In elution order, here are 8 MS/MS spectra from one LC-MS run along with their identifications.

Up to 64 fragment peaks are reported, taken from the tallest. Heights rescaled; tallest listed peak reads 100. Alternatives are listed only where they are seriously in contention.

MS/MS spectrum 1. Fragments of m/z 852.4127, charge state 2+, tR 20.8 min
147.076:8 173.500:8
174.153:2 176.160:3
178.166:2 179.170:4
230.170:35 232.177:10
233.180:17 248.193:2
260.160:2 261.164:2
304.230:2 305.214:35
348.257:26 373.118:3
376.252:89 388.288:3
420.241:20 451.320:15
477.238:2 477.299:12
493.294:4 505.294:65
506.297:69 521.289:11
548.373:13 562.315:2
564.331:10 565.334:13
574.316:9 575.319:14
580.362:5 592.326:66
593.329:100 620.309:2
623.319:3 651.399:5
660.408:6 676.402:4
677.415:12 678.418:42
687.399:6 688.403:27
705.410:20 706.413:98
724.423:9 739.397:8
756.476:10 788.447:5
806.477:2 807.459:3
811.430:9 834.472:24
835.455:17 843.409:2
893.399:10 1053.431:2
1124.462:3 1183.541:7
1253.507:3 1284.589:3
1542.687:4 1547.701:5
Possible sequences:
1) (+304.21)-DTPC(+57.02)DC(+57.02)AEK(+304.21), strong
Modified residues: a TMTpro tag on the N-terminus, carbamidomethylation on C4, carbamidomethylation on C6 and a TMTpro tag on K9
Molecular formula: C57[13C]14H116N14[15N]4O25S2
Matched intensity: 13%
Bonds covered: 6 of 8
From protein: Ankyrin repeat and IBR domain-containing protein 1 (Ankib1, D4A731)
Protein positions: 180-188
Measured neutral mass: 1702.811 Da
Residues whose order the peaks leave open: P3-D5
Fragment matches: 305.214 -> cleaved tag, 420.241 -> b_1, 451.320 -> y_1, 521.289 -> b_2, 893.399 -> b_5, 811.430 -> y_4, 1183.541 -> y_7, 651.399 -> y_3, 580.362 -> y_2, 493.294 -> a_2, 1124.462 -> b_7, 1284.589 -> y_8, 1253.507 -> b_8, 1053.431 -> b_6, 843.409 -> parent-H2O 2+

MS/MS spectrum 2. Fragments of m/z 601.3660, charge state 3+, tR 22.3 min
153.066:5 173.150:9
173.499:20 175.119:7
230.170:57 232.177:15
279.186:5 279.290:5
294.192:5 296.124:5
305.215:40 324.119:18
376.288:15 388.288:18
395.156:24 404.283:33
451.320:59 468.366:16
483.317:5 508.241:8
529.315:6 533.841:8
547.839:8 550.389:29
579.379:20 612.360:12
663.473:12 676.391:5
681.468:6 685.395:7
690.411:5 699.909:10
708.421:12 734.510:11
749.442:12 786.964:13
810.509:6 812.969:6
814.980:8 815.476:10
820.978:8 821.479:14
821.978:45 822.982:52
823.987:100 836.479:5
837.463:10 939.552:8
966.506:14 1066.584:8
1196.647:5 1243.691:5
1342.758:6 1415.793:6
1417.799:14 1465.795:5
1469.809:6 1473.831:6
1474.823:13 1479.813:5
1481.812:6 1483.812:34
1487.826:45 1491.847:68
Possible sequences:
1) (+304.21)-VK(+304.21)EEEQK(+304.21), very strong
Modified residues: a TMTpro tag on the N-terminus, a TMTpro tag on K2 and a TMTpro tag on K7
Molecular formula: C61[13C]21H139N13[15N]6O24
Matched intensity: 23%
Bonds covered: 6 of 6
Measured neutral mass: 1801.076 Da
Residues whose order the peaks leave open: none
Fragment matches: 451.320 -> y_1, 305.215 -> cleaved tag, 404.283 -> b_1, 579.379 -> y_2, 376.288 -> a_1, 966.506 -> y_5, 708.421 -> y_3, 612.360 -> b_5 2+, 699.909 -> y_6 2+, 837.463 -> y_4, 547.839 -> b_4 2+, 483.317 -> b_3 2+, 690.411 -> y_3-H2O, 676.391 -> b_6 2+

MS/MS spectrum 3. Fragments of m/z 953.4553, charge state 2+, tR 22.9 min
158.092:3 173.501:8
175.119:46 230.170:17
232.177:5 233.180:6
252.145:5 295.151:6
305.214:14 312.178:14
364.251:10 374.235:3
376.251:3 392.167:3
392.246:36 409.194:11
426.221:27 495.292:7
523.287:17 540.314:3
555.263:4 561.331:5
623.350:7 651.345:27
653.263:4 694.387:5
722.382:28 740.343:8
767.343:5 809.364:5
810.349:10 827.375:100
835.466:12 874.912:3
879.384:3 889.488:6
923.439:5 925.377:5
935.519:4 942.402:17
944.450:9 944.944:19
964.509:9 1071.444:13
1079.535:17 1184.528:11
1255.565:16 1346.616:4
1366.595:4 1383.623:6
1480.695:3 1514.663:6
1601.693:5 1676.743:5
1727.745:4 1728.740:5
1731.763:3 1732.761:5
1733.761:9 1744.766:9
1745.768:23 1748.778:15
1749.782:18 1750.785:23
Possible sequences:
1) (+304.21)-SMQAIEDSGQENHR, very strong
Modified residues: a TMTpro tag on the N-terminus
Molecular formula: C70[13C]7H125N23[15N]2O29S
Matched intensity: 71%
Bonds covered: 12 of 13
From protein: Long-chain-fatty-acid--CoA ligase 6 (Acsl6, P33124)
Protein positions: 247-260
Measured neutral mass: 1904.896 Da
Residues whose order the peaks leave open: G9-Q10
Fragment matches: 827.375 -> y_7, 175.119 -> y_1, 392.246 -> b_1, 722.382 -> b_4, 426.221 -> y_3, 651.345 -> b_3, 944.944 -> parent-NH3 2+, 1079.535 -> b_7, 942.402 -> y_8, 523.287 -> b_2, 1255.565 -> y_11, 312.178 -> y_2, 305.214 -> cleaved tag, 1071.444 -> y_9, 835.466 -> b_5, 409.194 -> y_3-NH3, 1184.528 -> y_10, 810.349 -> y_7-NH3, 364.251 -> a_1, 964.509 -> b_6, 944.450 -> parent-H2O 2+, 740.343 -> y_6, 495.292 -> a_2, 623.350 -> a_3, 1514.663 -> y_13, 295.151 -> y_2-NH3, 1383.623 -> y_12, 694.387 -> a_4, 925.377 -> y_8-NH3, 809.364 -> y_7-H2O, 555.263 -> y_4, 1366.595 -> y_12-NH3, 158.092 -> y_1-NH3, 1480.695 -> b_11

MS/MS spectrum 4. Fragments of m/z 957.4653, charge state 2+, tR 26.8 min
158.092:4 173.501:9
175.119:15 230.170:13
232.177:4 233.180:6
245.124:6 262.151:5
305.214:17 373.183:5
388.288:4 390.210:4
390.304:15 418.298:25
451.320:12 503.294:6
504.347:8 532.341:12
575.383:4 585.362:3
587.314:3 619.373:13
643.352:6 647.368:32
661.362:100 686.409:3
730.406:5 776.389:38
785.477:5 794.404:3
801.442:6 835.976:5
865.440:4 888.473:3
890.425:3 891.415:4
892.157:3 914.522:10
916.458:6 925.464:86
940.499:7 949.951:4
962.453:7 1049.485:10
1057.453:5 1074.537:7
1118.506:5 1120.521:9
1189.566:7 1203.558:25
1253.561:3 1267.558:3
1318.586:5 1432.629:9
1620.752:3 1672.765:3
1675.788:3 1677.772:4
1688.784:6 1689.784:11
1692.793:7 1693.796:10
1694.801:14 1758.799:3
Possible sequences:
1) (+304.21)-LNDM(+15.99)ASADDGTLQSR, very strong
Modified residues: a TMTpro tag on the N-terminus and oxidation on M4
Molecular formula: C70[13C]7H129N21[15N]2O31S
Matched intensity: 74%
Bonds covered: 13 of 14
Measured neutral mass: 1912.916 Da
Residues whose order the peaks leave open: G10-T11
Fragment matches: 661.362 -> y_6, 925.464 -> parent-CH4SO 2+, 776.389 -> y_7, 647.368 -> b_3, 418.298 -> b_1, 1203.558 -> y_12-CH4SO, 305.214 -> cleaved tag, 390.304 -> a_1, 175.119 -> y_1, 619.373 -> a_3, 532.341 -> b_2, 1049.485 -> y_10, 1120.521 -> y_11, 1432.629 -> y_14-CH4SO, 504.347 -> a_2, 1189.566 -> b_9-CH4SO, 962.453 -> y_9, 1074.537 -> b_8-CH4SO, 503.294 -> y_4, 245.124 -> y_2-NH3, 801.442 -> b_5-CH4SO, 643.352 -> y_6-H2O, 1318.586 -> y_13-CH4SO, 262.151 -> y_2, 373.183 -> y_3-NH3, 730.406 -> b_4-CH4SO, 865.440 -> b_5, 390.210 -> y_3, 891.415 -> y_8, 158.092 -> y_1-NH3, 888.473 -> b_6-CH4SO, 587.314 -> y_5-NH3, 1253.561 -> b_9, 1267.558 -> y_12, 794.404 -> b_4

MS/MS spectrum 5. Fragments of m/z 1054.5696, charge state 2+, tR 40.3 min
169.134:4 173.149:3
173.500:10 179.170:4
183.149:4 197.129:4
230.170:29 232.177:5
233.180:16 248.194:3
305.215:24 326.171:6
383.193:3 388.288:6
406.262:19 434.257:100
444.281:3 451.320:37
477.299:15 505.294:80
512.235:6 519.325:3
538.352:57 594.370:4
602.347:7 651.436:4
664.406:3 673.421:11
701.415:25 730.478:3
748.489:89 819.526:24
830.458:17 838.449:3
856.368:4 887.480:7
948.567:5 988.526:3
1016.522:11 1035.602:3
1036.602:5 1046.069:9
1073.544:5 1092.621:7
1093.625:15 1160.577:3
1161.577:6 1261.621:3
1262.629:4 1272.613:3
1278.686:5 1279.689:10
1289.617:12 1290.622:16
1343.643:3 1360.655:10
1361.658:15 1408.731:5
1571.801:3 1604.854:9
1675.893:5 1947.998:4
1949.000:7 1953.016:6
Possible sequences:
1) (+304.21)-EAPVEGEGSEAPISK(+304.21), very strong
Modified residues: a TMTpro tag on the N-terminus and a TMTpro tag on K15
Molecular formula: C79[13C]14H152N18[15N]4O32
Matched intensity: 77%
Bonds covered: 14 of 14
From protein: SH3 and PX domains 2A (Sh3pxd2a, A0ABK0LP68)
Protein positions: 360-374
Measured neutral mass: 2107.125 Da
Residues whose order the peaks leave open: none
Fragment matches: 434.257 -> b_1, 748.489 -> y_4, 505.294 -> b_2, 538.352 -> y_2, 451.320 -> y_1, 701.415 -> b_4, 819.526 -> y_5, 305.215 -> cleaved tag, 406.262 -> a_1, 830.458 -> b_5, 1290.622 -> b_10 iso1, 477.299 -> a_2, 1361.658 -> b_11 iso1, 1289.617 -> b_10, 673.421 -> a_4, 1016.522 -> b_7, 1360.655 -> b_11, 1092.621 -> y_8, 887.480 -> b_6, 602.347 -> b_3, 326.171 -> int(PVE), 512.235 -> int(PVEGE), 1073.544 -> b_8, 948.567 -> y_6, 1278.686 -> y_10, 651.436 -> y_3, 1262.629 -> a_10 iso1, 169.134 -> int(PV-CO), 197.129 -> int(PV), 383.193 -> int(PVEG), 1035.602 -> y_7, 1261.621 -> a_10, 730.478 -> y_4-H2O, 1160.577 -> b_9, 988.526 -> a_7

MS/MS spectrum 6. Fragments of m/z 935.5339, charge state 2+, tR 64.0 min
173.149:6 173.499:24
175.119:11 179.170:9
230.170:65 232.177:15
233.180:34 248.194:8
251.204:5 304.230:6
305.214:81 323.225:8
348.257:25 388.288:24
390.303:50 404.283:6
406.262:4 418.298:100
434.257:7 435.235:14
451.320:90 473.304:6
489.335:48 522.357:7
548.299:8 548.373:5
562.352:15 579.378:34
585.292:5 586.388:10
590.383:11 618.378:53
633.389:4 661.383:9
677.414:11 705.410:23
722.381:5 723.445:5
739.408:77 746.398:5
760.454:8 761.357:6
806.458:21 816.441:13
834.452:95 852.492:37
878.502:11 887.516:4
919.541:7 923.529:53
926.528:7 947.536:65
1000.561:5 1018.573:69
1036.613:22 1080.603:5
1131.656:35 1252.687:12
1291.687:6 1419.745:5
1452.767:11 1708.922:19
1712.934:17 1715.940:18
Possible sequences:
1) (+304.21)-LAESEIALC(+57.02)QK(+304.21), very strong
Modified residues: a TMTpro tag on the N-terminus, carbamidomethylation on C9 and a TMTpro tag on K11
Molecular formula: C69[13C]14H142N16[15N]4O25S
Matched intensity: 72%
Bonds covered: 10 of 10
From protein: Peptide chain release factor 1-like, mitochondrial (Mtrf1l, Q4V7E5)
Protein positions: 88-98
Measured neutral mass: 1869.053 Da
Residues whose order the peaks leave open: none
Fragment matches: 418.298 -> b_1, 834.452 -> b_5, 451.320 -> y_1, 305.214 -> cleaved tag, 739.408 -> y_3, 1018.573 -> b_7, 947.536 -> b_6, 923.529 -> y_5, 618.378 -> b_3, 390.303 -> a_1, 489.335 -> b_2, 852.492 -> y_4, 1131.656 -> b_8, 579.378 -> y_2, 705.410 -> b_4, 1036.613 -> y_6, 806.458 -> a_5, 562.352 -> y_2-NH3, 816.441 -> b_5-H2O, 1252.687 -> y_8, 1452.767 -> y_10, 677.414 -> a_4, 590.383 -> a_3, 919.541 -> a_6, 926.528 -> parent-H2O 2+, 1291.687 -> b_9, 722.381 -> y_3-NH3, 1419.745 -> b_10, 1000.561 -> b_7-H2O

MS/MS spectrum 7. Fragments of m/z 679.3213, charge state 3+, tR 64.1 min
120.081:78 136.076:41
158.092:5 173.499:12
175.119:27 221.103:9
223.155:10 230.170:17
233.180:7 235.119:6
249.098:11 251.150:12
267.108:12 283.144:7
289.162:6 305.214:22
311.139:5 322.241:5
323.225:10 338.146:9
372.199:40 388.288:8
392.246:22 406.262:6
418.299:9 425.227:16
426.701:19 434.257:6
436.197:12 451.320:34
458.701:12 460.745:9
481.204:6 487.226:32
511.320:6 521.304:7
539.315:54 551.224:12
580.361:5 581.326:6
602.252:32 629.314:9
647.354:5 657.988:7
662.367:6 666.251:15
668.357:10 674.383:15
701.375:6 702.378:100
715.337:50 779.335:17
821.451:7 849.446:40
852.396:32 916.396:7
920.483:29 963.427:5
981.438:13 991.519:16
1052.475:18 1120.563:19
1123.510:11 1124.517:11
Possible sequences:
1) (+304.21)-SFYFAAEHLDDM(+15.99)NR, very strong
Modified residues: a TMTpro tag on the N-terminus and oxidation on M12
Molecular formula: C84[13C]7H131N21[15N]2O28S
Matched intensity: 81%
Bonds covered: 13 of 13
From protein: Connector enhancer of kinase suppressor of ras 2 (Cnksr2, Q9Z1T4)
Protein positions: 646-659
Measured neutral mass: 2034.942 Da
Residues whose order the peaks leave open: none
Fragment matches: 702.378 -> b_3, 120.081 -> immonium F, 539.315 -> b_2, 715.337 -> y_6-CH4SO, 136.076 -> immonium Y, 372.199 -> y_3-CH4SO, 849.446 -> b_4, 487.226 -> y_4-CH4SO, 602.252 -> y_5-CH4SO, 852.396 -> y_7-CH4SO, 920.483 -> b_5, 175.119 -> y_1, 305.214 -> cleaved tag, 392.246 -> b_1, 426.701 -> y_7-CH4SO 2+, 1120.563 -> b_7, 1052.475 -> y_9-CH4SO, 779.335 -> y_6, 991.519 -> b_6, 674.383 -> a_3, 666.251 -> y_5, 981.438 -> y_8-CH4SO, 458.701 -> y_7 2+, 551.224 -> y_4, 267.108 -> y_4-H2O 2+, 251.150 -> int(HL), 436.197 -> y_3, 1124.517 -> y_10-CH4SO iso1, 1123.510 -> y_10-CH4SO, 223.155 -> int(HL-CO), 629.314 -> b_8 2+, 338.146 -> int(AEH), 916.396 -> y_7, 283.144 -> int(FY-CO), 521.304 -> b_2-H2O, 821.451 -> a_4, 657.988 -> parent-CH4SO 3+, 511.320 -> a_2, 289.162 -> y_2, 481.204 -> int(HLDD), 311.139 -> int(FY), 158.092 -> y_1-NH3

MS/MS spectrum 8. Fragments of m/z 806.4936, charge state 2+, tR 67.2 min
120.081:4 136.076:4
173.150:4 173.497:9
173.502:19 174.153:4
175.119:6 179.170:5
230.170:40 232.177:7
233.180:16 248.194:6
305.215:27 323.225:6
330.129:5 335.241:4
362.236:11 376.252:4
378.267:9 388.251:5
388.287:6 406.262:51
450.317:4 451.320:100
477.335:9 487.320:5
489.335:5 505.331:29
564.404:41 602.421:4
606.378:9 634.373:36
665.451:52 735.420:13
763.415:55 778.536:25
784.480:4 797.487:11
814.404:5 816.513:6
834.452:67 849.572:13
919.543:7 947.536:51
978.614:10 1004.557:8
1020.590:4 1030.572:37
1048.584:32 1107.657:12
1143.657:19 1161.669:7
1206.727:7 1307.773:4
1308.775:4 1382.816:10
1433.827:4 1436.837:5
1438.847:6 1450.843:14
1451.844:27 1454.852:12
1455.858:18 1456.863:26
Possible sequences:
1) (+304.21)-TVEEALTIK(+304.21), very strong
Modified residues: a TMTpro tag on the N-terminus and a TMTpro tag on K9
Molecular formula: C60[13C]14H128N12[15N]4O22
Matched intensity: 70%
Bonds covered: 8 of 8
From protein: Iron-sulfur cluster assembly enzyme ISCU (Iscu, F6T7V8)
Protein positions: 113-121
Measured neutral mass: 1610.973 Da
Residues whose order the peaks leave open: none
Fragment matches: 451.320 -> y_1, 834.452 -> b_5, 763.415 -> b_4, 665.451 -> y_3, 947.536 -> b_6, 406.262 -> b_1, 564.404 -> y_2, 1030.572 -> b_7-H2O, 634.373 -> b_3, 1048.584 -> b_7, 505.331 -> b_2, 305.215 -> cleaved tag, 778.536 -> y_4, 1143.657 -> b_8-H2O, 849.572 -> y_5, 735.420 -> a_4, 1107.657 -> y_7, 797.487 -> parent-H2O 2+, 978.614 -> y_6, 606.378 -> a_3, 378.267 -> a_1, 477.335 -> a_2, 919.543 -> a_6, 1206.727 -> y_8, 1161.669 -> b_8, 330.129 -> int(EEA), 487.320 -> b_2-H2O, 1020.590 -> a_7

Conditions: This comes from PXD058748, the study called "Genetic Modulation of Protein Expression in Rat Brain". Sample origin: Rattus norvegicus. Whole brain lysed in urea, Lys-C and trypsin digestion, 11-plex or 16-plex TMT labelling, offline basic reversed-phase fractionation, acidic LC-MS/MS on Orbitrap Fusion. Protein digestion was performed with trypsin. Data were collected with HCD fragmentation on Orbitrap Fusion.